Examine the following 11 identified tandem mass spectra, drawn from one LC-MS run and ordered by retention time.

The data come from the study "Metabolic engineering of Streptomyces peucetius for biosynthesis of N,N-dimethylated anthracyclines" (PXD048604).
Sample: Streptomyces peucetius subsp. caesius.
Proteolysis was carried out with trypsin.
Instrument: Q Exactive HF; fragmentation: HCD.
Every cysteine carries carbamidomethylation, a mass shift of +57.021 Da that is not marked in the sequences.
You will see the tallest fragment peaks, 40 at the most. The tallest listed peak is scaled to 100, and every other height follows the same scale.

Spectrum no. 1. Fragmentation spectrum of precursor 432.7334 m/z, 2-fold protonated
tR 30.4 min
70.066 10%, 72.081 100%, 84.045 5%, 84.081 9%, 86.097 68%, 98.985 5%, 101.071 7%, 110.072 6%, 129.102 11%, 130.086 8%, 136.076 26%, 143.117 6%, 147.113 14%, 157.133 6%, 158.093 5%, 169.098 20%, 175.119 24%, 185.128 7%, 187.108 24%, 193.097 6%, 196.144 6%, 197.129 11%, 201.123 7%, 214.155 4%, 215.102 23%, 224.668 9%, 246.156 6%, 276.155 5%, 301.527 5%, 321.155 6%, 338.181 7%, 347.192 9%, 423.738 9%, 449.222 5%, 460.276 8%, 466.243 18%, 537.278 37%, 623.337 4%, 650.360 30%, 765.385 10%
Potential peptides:
* VDLAQYR - 99%
Formula: C38H61N11O12 | Cleavages seen: 6 of 6
Peak identities: 72.081: imm. V, 84.045: imm. Q-17, 86.097: imm. L/I, 101.071: imm. Q, 136.076: imm. Y, 157.133: int LA-28, 158.093: y(1)-17, 175.119: y(1), 185.128: int LA, 187.108: a(2), 215.102: b(2), 321.155: y(2)-17, 338.181: y(2), 466.243: y(3), 537.278: y(4), 650.360: y(5), 765.385: y(6)

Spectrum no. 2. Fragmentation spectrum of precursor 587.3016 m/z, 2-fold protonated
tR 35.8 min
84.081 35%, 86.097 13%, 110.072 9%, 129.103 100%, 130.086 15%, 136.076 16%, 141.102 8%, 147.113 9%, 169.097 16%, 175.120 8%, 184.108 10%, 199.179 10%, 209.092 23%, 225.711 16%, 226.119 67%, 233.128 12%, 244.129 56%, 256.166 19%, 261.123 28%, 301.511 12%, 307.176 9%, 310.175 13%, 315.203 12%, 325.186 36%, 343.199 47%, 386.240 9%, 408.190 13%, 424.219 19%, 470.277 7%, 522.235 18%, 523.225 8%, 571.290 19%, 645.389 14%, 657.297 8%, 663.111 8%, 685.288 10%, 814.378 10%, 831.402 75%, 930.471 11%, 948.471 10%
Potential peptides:
* DKVPYFNYK - 99%
Formula: C57H80N12O15 | Cleavages seen: 6 of 8
Peak identities: 84.081: imm. K-17, 129.103: y(1)-18, 130.086: y(1)-17, 136.076: imm. Y, 147.113: y(1), 226.119: b(2)-18, 233.128: int PY-28, 244.129: b(2), 261.123: int PY, 310.175: y(2), 315.203: a(3), 325.186: b(3)-18, 343.199: b(3), 408.190: int PYF, 424.219: y(3), 522.235: int PYFN, 571.290: y(4), 814.378: y(6)-17, 831.402: y(6), 930.471: y(7)

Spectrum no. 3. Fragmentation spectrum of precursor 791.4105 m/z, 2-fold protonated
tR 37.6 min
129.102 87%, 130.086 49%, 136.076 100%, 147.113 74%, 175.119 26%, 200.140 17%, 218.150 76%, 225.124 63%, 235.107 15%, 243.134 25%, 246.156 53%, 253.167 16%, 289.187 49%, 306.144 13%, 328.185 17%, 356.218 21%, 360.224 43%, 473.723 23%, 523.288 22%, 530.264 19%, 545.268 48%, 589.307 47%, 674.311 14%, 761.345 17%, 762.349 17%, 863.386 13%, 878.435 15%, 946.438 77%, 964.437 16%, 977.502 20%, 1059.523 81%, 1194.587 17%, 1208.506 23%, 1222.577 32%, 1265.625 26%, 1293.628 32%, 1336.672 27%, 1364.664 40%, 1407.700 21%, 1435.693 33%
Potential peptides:
* LRGFDNNELYAAAK - 99%
Formula: C70H108N20O22 | Cleavages seen: 7 of 13
Peak identities: 129.102: y(1)-18, 130.086: y(1)-17, 136.076: imm. Y, 147.113: y(1), 200.140: y(2)-18, 218.150: y(2), 225.124: int EL-18, 235.107: int YA, 243.134: int EL, 253.167: b(2)-17, 289.187: y(3), 306.144: int YAA, 360.224: y(4), 473.723: b(8)^2+, 523.288: y(5), 530.264: b(9)^2+, 589.307: b(5), 946.438: b(8), 1059.523: b(9), 1194.587: a(10), 1222.577: b(10), 1265.625: a(11), 1293.628: b(11), 1336.672: a(12), 1364.664: b(12), 1407.700: a(13), 1435.693: b(13)

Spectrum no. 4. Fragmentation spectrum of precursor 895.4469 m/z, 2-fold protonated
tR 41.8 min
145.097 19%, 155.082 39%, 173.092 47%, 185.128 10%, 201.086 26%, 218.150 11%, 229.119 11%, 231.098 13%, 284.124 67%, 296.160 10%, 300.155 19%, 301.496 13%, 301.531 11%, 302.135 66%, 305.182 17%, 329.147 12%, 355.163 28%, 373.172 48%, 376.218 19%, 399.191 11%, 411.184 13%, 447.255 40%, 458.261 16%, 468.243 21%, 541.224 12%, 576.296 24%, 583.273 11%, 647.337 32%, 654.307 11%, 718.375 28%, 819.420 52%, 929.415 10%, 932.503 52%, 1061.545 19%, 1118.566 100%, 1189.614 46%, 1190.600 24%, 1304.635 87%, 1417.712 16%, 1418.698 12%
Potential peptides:
* ATEALDAGELTAAEAASAK - 99%
Formula: C74H124N20O31 | Cleavages seen: 16 of 18
Peak identities: 145.097: a(2), 155.082: b(2)-18, 173.092: b(2), 185.128: int AL, 201.086: int EA, 218.150: y(2), 229.119: int LD, 231.098: int TE, 284.124: b(3)-18, 300.155: int ALD, 302.135: b(3), 305.182: y(3), 355.163: b(4)-18, 373.172: b(4), 376.218: y(4), 447.255: y(5), 468.243: b(5)-18, 576.296: y(6), 583.273: b(6)-18, 647.337: y(7), 654.307: b(7)-18, 718.375: y(8), 819.420: y(9), 932.503: y(10), 1061.545: y(11), 1118.566: y(12), 1189.614: y(13), 1304.635: y(14), 1417.712: y(15)

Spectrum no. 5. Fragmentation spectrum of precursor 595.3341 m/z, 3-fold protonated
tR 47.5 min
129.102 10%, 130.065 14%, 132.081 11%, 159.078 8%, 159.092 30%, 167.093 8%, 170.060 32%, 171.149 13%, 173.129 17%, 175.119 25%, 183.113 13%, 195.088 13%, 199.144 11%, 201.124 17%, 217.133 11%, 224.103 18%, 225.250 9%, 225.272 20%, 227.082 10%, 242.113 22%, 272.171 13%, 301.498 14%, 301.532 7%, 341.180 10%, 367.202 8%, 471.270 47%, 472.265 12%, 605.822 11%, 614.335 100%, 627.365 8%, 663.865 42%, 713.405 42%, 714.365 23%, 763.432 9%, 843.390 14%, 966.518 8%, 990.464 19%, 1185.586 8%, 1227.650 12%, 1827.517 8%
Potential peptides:
* ASTVVVPFNLEAQRPR - 90%
Formula: C79H130N24O23 | Cleavages seen: 7 of 15
Peak identities: 159.078: b(2), 171.149: int VV-28, 173.129: int TV-28, 175.119: y(1), 183.113: int TV-18, 199.144: int VV, 201.124: int TV, 242.113: b(3)-18, 272.171: y(2), 341.180: b(4)-18, 605.822: y(10)-17^2+, 614.335: y(10)^2+, 627.365: y(5), 663.865: y(11)^2+, 713.405: y(12)^2+, 966.518: y(8)-17, 1227.650: y(10)

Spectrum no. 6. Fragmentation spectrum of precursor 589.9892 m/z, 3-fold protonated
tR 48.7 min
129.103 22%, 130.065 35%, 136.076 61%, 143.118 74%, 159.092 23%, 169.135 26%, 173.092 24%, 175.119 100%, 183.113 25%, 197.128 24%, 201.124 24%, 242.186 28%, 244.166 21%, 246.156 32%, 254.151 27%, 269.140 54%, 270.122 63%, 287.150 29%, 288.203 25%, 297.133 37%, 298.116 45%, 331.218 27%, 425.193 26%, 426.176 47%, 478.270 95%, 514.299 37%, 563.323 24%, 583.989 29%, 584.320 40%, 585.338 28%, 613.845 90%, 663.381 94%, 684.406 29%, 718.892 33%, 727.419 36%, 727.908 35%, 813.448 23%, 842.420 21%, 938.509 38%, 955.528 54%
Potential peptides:
* QWQVTAVPVLEGERR - 99%
Formula: C78H126N24O23 | Cleavages seen: 7 of 14
Peak identities: 159.092: imm. W, 169.135: int VP-28, 173.092: int TA, 175.119: y(1), 183.113: int VT-18, 197.128: int VP, 201.124: int VT, 287.150: a(2), 297.133: b(2)-18, 298.116: b(2)-17, 331.218: y(2), 425.193: b(3)-18, 426.176: b(3)-17, 478.270: y(8)^2+, 563.323: y(10)^2+, 583.989: precursor-18^3+, 584.320: precursor-17^3+, 613.845: y(11)^2+, 663.381: y(12)^2+, 718.892: y(13)-17^2+, 727.419: y(13)^2+, 938.509: y(8)-17, 955.528: y(8)

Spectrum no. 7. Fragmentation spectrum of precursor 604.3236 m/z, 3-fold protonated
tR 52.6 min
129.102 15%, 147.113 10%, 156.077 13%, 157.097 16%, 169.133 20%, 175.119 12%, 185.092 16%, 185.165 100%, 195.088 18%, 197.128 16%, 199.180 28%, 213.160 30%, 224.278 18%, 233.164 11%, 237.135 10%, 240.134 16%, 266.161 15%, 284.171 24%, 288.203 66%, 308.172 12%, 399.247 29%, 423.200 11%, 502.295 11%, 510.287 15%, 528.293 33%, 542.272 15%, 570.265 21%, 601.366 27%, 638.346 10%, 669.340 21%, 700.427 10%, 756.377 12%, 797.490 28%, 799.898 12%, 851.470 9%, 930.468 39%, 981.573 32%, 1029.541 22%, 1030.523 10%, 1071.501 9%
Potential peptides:
* VLFDLGHVSSVEPFHK - 90%
Formula: C85H127N21O23 | Cleavages seen: 6 of 15
Peak identities: 129.102: y(1)-18, 147.113: y(1), 185.165: a(2), 213.160: b(2), 266.161: y(2)-18, 284.171: y(2), 308.172: int LGH, 423.200: int DLGH, 528.293: y(4), 799.898: y(14)^2+, 930.468: y(8), 1029.541: y(9)
Further peaks fit a co-eluting peptide: LIPSPVVVDIR, 2+, precursor 604.38. Ions: 175.119: y(1), 288.203: y(2), 502.295: y(4), 601.366: y(5), 797.490: y(7), 981.573: y(9)

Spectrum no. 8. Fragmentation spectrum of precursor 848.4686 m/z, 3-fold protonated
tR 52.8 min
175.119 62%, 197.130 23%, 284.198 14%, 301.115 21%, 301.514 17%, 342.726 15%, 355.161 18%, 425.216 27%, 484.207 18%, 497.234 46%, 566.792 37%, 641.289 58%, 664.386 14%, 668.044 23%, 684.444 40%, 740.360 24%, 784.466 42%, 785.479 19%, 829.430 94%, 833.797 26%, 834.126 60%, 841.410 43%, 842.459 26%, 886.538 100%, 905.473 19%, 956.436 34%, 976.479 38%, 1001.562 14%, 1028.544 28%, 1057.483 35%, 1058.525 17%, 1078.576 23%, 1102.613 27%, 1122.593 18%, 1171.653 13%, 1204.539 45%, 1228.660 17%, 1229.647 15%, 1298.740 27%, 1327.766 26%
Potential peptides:
* GIIEEYRDRLPVTDTTPVVTLR - 99%
Formula: C112H187N31O36 | Cleavages seen: 11 of 21
Peak identities: 175.119: y(1), 197.130: int PV, 284.198: b(3), 342.726: y(6)^2+, 566.792: b(9)^2+, 684.444: y(6), 784.466: y(14)^2+, 785.479: y(7), 829.430: b(14)^2+, 842.459: precursor-18^3+, 886.538: y(8), 976.479: b(8), 1001.562: y(9), 1028.544: b(18)^2+, 1102.613: y(10), 1298.740: y(12)

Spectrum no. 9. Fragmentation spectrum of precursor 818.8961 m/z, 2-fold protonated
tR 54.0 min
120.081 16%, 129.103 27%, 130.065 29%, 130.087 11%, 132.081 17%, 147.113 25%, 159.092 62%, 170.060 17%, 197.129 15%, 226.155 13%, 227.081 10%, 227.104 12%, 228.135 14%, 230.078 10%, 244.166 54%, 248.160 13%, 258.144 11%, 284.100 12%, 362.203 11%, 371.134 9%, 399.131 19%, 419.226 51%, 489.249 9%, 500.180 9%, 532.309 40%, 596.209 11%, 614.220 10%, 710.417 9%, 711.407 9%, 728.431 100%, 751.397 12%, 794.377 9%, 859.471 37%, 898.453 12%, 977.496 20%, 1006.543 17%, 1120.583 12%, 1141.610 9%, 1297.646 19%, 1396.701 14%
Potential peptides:
* WGGDTNFMPVIGNTK - 99%
Formula: C73H109N19O22S | Cleavages seen: 9 of 14
Peak identities: 120.081: imm. F, 129.103: y(1)-18, 130.087: y(1)-17, 147.113: y(1), 159.092: imm. W, 197.129: int PV, 230.078: int GGD, 248.160: y(2), 362.203: y(3), 419.226: y(4), 532.309: y(5), 614.220: b(6)-17, 710.417: y(7)-18, 711.407: y(7)-17, 728.431: y(7), 859.471: y(8), 1006.543: y(9), 1120.583: y(10)

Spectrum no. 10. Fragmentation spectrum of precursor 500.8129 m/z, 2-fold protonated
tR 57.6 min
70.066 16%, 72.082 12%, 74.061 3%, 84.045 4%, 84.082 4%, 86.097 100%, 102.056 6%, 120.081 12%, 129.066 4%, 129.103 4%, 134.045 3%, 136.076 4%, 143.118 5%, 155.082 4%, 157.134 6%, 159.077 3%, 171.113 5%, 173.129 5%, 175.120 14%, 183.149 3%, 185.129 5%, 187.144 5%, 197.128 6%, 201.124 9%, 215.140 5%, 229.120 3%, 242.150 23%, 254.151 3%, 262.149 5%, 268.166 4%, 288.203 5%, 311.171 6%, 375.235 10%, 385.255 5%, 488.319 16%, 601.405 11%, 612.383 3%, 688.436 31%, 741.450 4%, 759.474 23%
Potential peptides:
* AGLASLLLSR - 99%
Formula: C44H81N13O13 | Cleavages seen: 8 of 9
Peak identities: 86.097: imm. L/I, 129.066: b(2), 143.118: int GL-28, 157.134: int LA-28, 159.077: int AS, 171.113: int GL, 173.129: int SL-28, 175.120: y(1), 185.129: int LA, 201.124: int SL, 242.150: b(3), 262.149: y(2), 375.235: y(3), 488.319: y(4), 601.405: y(5), 688.436: y(6), 759.474: y(7)

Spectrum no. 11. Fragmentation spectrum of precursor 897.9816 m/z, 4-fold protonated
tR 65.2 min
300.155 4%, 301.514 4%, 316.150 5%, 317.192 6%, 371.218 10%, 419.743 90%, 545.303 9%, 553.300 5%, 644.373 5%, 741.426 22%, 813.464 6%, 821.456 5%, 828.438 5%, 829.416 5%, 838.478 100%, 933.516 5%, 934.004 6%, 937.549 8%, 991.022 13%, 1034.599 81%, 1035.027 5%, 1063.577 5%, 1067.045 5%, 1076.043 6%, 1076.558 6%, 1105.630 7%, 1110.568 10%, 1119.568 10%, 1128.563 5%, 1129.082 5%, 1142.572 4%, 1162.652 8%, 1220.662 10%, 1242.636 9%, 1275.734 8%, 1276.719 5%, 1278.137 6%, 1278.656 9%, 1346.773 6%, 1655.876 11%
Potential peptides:
* TVLDAALLHEVIAGHDPLDSTSIDAPVPPVVEAAR - 99%
Formula: C159H258N42O52 | Cleavages seen: 16 of 34
Peak identities: 300.155: int LDA, 316.150: int LDS, 317.192: y(3), 371.218: y(7)^2+, 419.743: y(8)^2+, 545.303: y(5), 553.300: b(6)-18, 644.373: y(6), 741.426: y(7), 821.456: y(8)-17, 828.438: b(16)^2+, 838.478: y(8), 933.516: b(18)^2+, 937.549: y(9), 991.022: b(19)^2+, 1034.599: y(10), 1063.577: b(10), 1105.630: y(11), 1119.568: b(22)-18^2+, 1162.652: b(11), 1220.662: y(12), 1242.636: b(24)^2+, 1275.734: b(12), 1278.137: b(25)^2+, 1346.773: b(13), 1655.876: b(16)